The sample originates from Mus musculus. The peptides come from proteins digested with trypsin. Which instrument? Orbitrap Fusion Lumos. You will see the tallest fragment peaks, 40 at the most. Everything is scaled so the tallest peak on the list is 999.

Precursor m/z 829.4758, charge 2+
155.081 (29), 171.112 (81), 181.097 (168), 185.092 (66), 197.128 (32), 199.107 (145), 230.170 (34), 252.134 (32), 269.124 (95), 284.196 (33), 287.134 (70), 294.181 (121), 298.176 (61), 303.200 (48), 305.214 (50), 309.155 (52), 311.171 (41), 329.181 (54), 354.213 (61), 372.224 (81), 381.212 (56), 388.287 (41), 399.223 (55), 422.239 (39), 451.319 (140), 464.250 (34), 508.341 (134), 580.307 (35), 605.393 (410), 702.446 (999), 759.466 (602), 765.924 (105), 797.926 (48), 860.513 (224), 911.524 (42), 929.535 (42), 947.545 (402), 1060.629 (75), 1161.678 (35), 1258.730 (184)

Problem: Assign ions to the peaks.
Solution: int GP (155.081), int GI (171.112), int PT-H2O (181.097), int PT (199.107), int GPP (252.134), whole tag (305.214), int GPPG (309.155), b4-H2O (311.171), b4 (329.181), int PTIS (399.223), y1 (451.319), y2 (508.341), b7-H2O (580.307), y3 (605.393), y4 (702.446), y5 (759.466), y6 (860.513), y7-H2O (929.535), y7 (947.545), y8 (1060.629), y9 (1161.678), y10 (1258.730)

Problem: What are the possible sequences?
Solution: {"TGIGAPTISTGPPGK[+304.2071]": "99%"}